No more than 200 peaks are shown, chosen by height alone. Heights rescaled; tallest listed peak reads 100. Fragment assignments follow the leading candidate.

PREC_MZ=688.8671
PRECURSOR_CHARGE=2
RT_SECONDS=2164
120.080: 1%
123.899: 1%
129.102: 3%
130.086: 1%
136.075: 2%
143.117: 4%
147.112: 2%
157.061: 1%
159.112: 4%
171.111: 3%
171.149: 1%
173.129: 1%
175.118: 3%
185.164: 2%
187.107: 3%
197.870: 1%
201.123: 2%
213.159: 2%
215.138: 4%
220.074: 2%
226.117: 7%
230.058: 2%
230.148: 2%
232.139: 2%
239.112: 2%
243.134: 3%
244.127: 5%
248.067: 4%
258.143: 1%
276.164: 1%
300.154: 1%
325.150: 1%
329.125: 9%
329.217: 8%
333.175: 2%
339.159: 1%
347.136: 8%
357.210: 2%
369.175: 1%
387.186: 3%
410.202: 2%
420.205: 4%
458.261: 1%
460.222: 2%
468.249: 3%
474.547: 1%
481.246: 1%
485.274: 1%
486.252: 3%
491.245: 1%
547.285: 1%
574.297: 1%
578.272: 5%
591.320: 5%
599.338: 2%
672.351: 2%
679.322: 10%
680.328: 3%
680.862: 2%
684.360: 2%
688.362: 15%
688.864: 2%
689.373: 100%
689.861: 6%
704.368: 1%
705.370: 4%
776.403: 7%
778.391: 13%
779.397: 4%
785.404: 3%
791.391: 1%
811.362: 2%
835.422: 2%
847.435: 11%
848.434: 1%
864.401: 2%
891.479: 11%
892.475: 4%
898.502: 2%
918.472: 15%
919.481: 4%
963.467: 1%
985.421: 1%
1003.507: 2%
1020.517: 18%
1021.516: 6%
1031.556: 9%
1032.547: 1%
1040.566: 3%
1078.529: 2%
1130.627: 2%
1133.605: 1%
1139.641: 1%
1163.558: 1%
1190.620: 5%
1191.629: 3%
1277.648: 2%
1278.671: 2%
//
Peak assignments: y(1)-H2O = 129.102, y(1)-NH3 = 130.086, y(1) = 147.112, a(2) = 159.112, b(2) = 187.107, b(3)-H2O = 226.117, b(3) = 244.127, y(2)-H2O = 258.143, int. GIE = 300.154, a(4) = 329.217, y(3) = 333.175, b(4) = 357.210, int. SGIE = 387.186, y(4) = 420.205, a(5) = 458.261, b(5)-H2O = 468.249, b(5) = 486.252, y(5) = 491.245, y(6) = 578.272, b(6) = 599.338, y(7) = 679.322, y(7) M+1 = 680.328, prec²⁺ = 688.864, y(8) = 778.391, y(8) M+1 = 779.397, y(9) = 891.479, y(9) M+1 = 892.475, y(10) = 1020.517, y(10) M+1 = 1021.516, y(11) = 1133.605, y(12) = 1190.620, y(12) M+1 = 1191.629, y(13) = 1277.648
Assignment: VSGIEIVTSASGEK - firm
Modified residues: none; Theoretical neutral mass: 1375.7195 Da; Error: +0.1 ppm; Share of listed intensity explained: 33%; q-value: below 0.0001; Protein match: fumarate reductase (NADH) (CELE_F48E8.3, Q09567); Location: 181-194; Precursor neutral mass: 1375.720 Da

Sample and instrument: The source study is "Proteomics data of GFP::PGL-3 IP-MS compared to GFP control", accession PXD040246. The sample analysed here came from Caenorhabditis elegans. Proteins were proteolysed with trypsin. Which instrument and fragmentation? Orbitrap Exploris 480 and HCD.